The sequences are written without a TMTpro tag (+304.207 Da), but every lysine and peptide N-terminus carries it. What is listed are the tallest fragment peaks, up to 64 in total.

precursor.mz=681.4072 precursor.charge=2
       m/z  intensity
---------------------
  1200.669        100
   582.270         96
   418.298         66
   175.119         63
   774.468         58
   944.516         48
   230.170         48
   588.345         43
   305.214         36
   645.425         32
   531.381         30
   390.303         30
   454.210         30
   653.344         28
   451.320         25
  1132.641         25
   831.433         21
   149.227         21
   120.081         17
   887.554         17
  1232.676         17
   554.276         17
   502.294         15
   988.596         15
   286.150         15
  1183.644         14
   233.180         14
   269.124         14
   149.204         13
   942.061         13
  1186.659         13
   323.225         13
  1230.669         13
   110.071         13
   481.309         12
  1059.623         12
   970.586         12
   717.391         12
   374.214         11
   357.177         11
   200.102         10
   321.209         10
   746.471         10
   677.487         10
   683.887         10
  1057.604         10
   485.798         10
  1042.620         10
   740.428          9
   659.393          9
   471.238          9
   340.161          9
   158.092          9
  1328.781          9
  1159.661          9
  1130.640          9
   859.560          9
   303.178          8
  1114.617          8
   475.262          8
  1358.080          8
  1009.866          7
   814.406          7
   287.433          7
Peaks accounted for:
418.30 → b1
175.12 → y1
774.47 → b4
944.52 → y8
588.35 → y5
305.21 → tag ion
645.43 → b3
531.38 → b2
390.30 → a1
831.43 → y7
887.55 → b5
988.60 → b6
286.15 → y2-NH3
1059.62 → b7
970.59 → b6-H2O
717.39 → y6
374.21 → y3
357.18 → INE internal
746.47 → a4
1042.62 → b7-NH3
158.09 → y1-NH3
859.56 → a5
303.18 → y2
475.26 → y4
814.41 → y7-NH3
Possible sequences:
1) LINELTAQR - confident
Chemical formula: C53[13C]7H105N15[15N]2O18
Error: -0.0 ppm
Intensity explained: 45%
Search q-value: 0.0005
Observed mass: 1360.800 Da

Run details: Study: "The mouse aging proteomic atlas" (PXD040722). Source species: Mus musculus. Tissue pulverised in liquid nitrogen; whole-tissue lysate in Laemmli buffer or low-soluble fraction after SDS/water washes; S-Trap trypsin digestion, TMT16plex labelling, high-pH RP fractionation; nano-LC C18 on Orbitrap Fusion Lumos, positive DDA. Digest: trypsin. Data acquired on Orbitrap Fusion Lumos.